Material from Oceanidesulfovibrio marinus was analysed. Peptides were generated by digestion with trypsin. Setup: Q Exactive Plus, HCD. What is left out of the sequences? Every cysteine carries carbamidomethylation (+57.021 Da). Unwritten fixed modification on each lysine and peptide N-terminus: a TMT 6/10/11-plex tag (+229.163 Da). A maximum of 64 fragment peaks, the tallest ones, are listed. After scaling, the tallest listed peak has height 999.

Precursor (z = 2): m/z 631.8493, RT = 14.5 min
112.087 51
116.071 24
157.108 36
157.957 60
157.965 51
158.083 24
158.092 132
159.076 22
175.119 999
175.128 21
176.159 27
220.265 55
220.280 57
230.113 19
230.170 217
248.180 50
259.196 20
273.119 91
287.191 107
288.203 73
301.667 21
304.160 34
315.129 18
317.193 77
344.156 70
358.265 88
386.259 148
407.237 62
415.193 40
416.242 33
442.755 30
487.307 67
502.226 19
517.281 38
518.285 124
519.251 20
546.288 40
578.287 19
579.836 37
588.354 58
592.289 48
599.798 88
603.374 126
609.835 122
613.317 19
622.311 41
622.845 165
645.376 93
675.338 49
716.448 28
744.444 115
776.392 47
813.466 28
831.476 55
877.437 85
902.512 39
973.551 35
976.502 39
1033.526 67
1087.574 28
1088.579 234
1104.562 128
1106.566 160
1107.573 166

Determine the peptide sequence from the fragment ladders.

Precursor m/z 631.8493, charge 2+, neutral mass 1261.684 Da.

y ions: C-terminus first, starting mass water plus a proton (19.018):
y1 175.119: +156.101 = R
y? 519.251: +344.132 = an open gap
y? 675.338: +156.087 = a gap that may be R, or G + V (this step gives no order)
y? 776.392: +101.054 = T
y? 877.437: +101.045 = T
y? 976.502: +99.065 = V
Beyond the last y ion, up to the whole peptide (MH+): 286.19 = G with the terminal +229.16

Start at 1.007 (a proton) and follow the b series from the N-terminus:
b1 287.191: +286.184 = G with the terminal +229.16
b2 386.259: +99.068 = V
b3 487.307: +101.048 = T
b4 588.354: +101.047 = T
b5 645.376: +57.022 = G
b6 744.444: +99.068 = V
b7 831.476: +87.032 = S
b8 902.512: +71.036 = A
b9 973.551: +71.039 = A
b10 1088.579: +115.028 = D
Last b ion to whole peptide (MH+, less water): 156.10 = R

The spectrum matches GVTTGVSAADR, whose calculated mass is 1261.683 Da.

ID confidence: 99%
Fragment annotation: {"112.087": "R-NH3 immonium", "157.108": "y1-H2O", "158.092": "y1-NH3", "159.076": "internal-TG", "175.119": "y1", "230.113": "internal-SAA", "230.170": "intact tag", "259.196": "a1", "273.119": "y2-NH3", "287.191": "b1", "344.156": "y3-NH3", "358.265": "a2", "386.259": "b2", "415.193": "y4-NH3", "487.307": "b3", "502.226": "y5-NH3", "519.251": "y5", "588.354": "b4", "622.845": "parent-H2O²⁺", "645.376": "b5", "675.338": "y7", "716.448": "a6", "744.444": "b6", "776.392": "y8", "813.466": "b7-H2O", "831.476": "b7", "877.437": "y9", "902.512": "b8", "973.551": "b9", "976.502": "y10", "1088.579": "b10"}